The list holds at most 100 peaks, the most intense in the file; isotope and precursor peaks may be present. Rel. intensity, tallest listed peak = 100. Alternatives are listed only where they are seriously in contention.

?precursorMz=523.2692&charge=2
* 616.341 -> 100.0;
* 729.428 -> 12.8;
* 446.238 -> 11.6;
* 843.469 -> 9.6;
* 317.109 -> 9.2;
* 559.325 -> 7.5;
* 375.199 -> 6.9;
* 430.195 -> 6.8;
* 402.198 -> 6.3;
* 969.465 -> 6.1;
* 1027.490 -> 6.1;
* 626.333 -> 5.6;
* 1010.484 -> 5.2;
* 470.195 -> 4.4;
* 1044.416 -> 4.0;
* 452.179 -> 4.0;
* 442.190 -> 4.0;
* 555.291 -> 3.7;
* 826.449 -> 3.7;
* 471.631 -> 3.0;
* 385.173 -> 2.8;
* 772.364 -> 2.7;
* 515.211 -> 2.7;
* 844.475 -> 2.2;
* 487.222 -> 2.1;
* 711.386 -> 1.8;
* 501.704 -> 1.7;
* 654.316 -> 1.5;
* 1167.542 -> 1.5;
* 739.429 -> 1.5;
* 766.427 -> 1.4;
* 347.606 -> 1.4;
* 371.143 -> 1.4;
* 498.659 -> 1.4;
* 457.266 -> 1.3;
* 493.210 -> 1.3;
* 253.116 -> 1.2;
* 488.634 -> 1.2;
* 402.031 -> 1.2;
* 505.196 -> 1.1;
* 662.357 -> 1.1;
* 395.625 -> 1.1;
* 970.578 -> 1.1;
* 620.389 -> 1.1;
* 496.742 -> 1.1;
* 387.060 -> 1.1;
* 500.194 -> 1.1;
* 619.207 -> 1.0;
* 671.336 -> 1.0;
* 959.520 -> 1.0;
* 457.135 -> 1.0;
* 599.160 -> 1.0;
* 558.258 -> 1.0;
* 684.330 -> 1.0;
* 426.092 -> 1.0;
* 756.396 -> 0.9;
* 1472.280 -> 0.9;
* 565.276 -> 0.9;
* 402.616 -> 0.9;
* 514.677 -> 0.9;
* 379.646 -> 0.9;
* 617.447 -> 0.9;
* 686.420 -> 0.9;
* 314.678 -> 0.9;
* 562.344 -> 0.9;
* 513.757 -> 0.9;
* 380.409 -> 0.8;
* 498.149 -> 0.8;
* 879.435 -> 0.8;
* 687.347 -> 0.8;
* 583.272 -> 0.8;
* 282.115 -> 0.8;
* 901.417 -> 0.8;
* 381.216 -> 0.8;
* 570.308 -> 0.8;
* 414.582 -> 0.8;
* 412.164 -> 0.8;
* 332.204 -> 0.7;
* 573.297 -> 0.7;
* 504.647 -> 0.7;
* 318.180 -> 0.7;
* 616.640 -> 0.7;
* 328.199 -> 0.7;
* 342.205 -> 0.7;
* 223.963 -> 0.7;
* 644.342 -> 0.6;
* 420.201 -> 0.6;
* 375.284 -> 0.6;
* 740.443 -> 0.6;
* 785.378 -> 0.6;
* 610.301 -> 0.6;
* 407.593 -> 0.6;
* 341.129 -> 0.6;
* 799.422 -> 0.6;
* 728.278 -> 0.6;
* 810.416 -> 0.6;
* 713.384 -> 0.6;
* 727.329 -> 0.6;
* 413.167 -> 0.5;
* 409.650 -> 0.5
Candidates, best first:
- SDNIGLAGGGGK (0.99)
Mods: none
Chemical formula: C42H72N14O17
Calculated mass: 1044.5200 Da
Precursor mass error: +3.7 ppm
Matched intensity: 62%
Bonds covered: 8 of 11
Residues the ladder does not order: S1-D2, G10-K12
Identified fragments:
- b(3), 317.109
- y(4), 318.180
- y(5), 375.199
- a(4), 402.198
- b(4), 430.195
- y(6), 446.238
- b(5)-NH3, 470.195
- b(5), 487.222
- y(7), 559.325
- b(6)-NH3, 583.272
- y(8), 616.341
- b(7)-NH3, 654.316
- b(7), 671.336
- y(9), 729.428
- b(9), 785.378
- y(10)-NH3, 826.449
- y(10), 843.469
- y(10) 13C, 844.475

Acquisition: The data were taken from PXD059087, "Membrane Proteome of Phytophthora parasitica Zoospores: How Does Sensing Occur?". Species: Phytophthora nicotianae. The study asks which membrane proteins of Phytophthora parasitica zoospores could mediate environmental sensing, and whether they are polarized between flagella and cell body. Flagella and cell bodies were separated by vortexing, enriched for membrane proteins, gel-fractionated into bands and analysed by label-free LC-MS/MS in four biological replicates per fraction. Flagella and cell bodies separated, membrane proteins enriched (Mem-PER kit), SDS-PAGE gel bands trypsin-digested, C18 desalted; nanoElute C18 Aurora column, timsTOF Pro, positive DDA-PASEF, PEAKS label-free quantification. Conditions of this sample: material: zoospore flagella membrane fraction; time: zoospore stage; medium: V8 liquid medium, then 2% water agar for 7 days, zoospores released in water; extract: membrane-enriched (Mem-PER), SDS-PAGE gel band in-gel tryptic digest. The protease here was trypsin. MS instrument: timsTOF Pro.